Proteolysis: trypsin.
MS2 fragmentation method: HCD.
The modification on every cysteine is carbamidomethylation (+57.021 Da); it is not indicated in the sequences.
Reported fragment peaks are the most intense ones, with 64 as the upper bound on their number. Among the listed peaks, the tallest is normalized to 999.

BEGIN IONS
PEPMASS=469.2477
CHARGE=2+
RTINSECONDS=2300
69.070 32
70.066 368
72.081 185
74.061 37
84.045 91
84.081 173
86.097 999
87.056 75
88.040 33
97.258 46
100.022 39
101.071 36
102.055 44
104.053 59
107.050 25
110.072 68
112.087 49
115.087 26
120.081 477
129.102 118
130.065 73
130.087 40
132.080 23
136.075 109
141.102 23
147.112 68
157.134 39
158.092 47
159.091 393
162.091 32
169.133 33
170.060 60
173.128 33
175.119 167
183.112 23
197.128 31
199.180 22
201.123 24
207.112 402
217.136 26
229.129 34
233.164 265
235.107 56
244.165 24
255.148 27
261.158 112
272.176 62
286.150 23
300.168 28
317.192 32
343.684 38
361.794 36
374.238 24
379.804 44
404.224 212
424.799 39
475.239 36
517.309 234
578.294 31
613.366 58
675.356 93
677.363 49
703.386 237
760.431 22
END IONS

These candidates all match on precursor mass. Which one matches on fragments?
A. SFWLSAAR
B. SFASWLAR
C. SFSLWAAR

Option A, SFWLSAAR. How many b and y ions does each candidate match? 6 for A, 3 for B and 4 for C.

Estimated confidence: confident
Marked peaks: {"86.097": "imm(L/I)", "112.087": "imm(R-NH3)", "120.081": "imm(F)", "158.092": "y1-NH3+", "159.091": "imm(W)", "173.128": "LS-CO internal", "175.119": "y1+", "183.112": "LS-H2O internal", "201.123": "LS internal", "207.112": "a2+", "229.129": "y2-NH3+", "235.107": "b2+", "300.168": "y3-NH3+", "317.192": "y3+", "343.684": "y6-NH3++", "404.224": "y4+", "517.309": "y5+", "703.386": "y6+"}